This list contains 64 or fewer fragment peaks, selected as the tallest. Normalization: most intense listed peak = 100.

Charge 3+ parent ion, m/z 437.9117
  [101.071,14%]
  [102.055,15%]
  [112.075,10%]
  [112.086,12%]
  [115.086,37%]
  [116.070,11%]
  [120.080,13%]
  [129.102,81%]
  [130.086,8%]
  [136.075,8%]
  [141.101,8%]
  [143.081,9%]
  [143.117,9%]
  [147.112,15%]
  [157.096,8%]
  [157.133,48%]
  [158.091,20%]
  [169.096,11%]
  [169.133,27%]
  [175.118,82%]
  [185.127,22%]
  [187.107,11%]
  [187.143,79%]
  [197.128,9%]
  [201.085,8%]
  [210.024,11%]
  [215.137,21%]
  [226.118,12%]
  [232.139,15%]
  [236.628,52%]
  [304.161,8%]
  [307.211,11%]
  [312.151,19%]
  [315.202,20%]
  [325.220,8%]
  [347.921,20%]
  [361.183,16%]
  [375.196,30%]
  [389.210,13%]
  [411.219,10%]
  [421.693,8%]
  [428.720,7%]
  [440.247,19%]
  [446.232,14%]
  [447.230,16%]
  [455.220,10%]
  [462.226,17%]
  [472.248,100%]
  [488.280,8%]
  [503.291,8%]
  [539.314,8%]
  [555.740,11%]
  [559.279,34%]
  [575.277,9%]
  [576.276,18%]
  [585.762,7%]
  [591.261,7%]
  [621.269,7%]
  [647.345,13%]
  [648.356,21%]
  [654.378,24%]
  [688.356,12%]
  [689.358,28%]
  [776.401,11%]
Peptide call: TIKPVDVSPAER (99%)
Formula: C57H98N16O19
Mass error: -4.7 ppm
Matched intensity: 44%
Cleavages seen: 7 of 11
Taxon: Nitrospira moscoviensis
Residues the ladder does not order: T1-I2, K3-D6
What each peak is:
  [101.071,14%] [unassigned]
  [102.055,15%] [imm E]
  [112.075,10%] [unassigned]
  [112.086,12%] [imm R-NH3]
  [115.086,37%] [unassigned]
  [116.070,11%] [unassigned]
  [120.080,13%] [unassigned]
  [129.102,81%] [unassigned]
  [130.086,8%] [unassigned]
  [136.075,8%] [unassigned]
  [141.101,8%] [unassigned]
  [143.081,9%] [unassigned]
  [143.117,9%] [unassigned]
  [147.112,15%] [unassigned]
  [157.096,8%] [unassigned]
  [157.133,48%] [unassigned]
  [158.091,20%] [y1-NH3]
  [169.096,11%] [unassigned]
  [169.133,27%] [unassigned]
  [175.118,82%] [y1]
  [185.127,22%] [unassigned]
  [187.107,11%] [unassigned]
  [187.143,79%] [a2]
  [197.128,9%] [b2-H2O]
  [201.085,8%] [unassigned]
  [210.024,11%] [unassigned]
  [215.137,21%] [b2]
  [226.118,12%] [unassigned]
  [232.139,15%] [unassigned]
  [236.628,52%] [y4++]
  [304.161,8%] [y2]
  [307.211,11%] [unassigned]
  [312.151,19%] [internal-PVD]
  [315.202,20%] [unassigned]
  [325.220,8%] [b3-H2O]
  [347.921,20%] [unassigned]
  [361.183,16%] [unassigned]
  [375.196,30%] [y3]
  [389.210,13%] [unassigned]
  [411.219,10%] [internal-PVDV]
  [421.693,8%] [unassigned]
  [428.720,7%] [unassigned]
  [440.247,19%] [internal-KPVD]
  [446.232,14%] [unassigned]
  [447.230,16%] [unassigned]
  [455.220,10%] [y4-NH3]
  [462.226,17%] [unassigned]
  [472.248,100%] [y4]
  [488.280,8%] [unassigned]
  [503.291,8%] [unassigned]
  [539.314,8%] [unassigned]
  [555.740,11%] [unassigned]
  [559.279,34%] [y5]
  [575.277,9%] [unassigned]
  [576.276,18%] [unassigned]
  [585.762,7%] [unassigned]
  [591.261,7%] [unassigned]
  [621.269,7%] [unassigned]
  [647.345,13%] [unassigned]
  [648.356,21%] [unassigned]
  [654.378,24%] [b6]
  [688.356,12%] [unassigned]
  [689.358,28%] [unassigned]
  [776.401,11%] [unassigned]

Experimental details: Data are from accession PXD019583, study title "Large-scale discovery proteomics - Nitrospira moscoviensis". The origin of the sample is Nitrospira moscoviensis. Digested with trypsin. Instrument of acquisition: Q Exactive.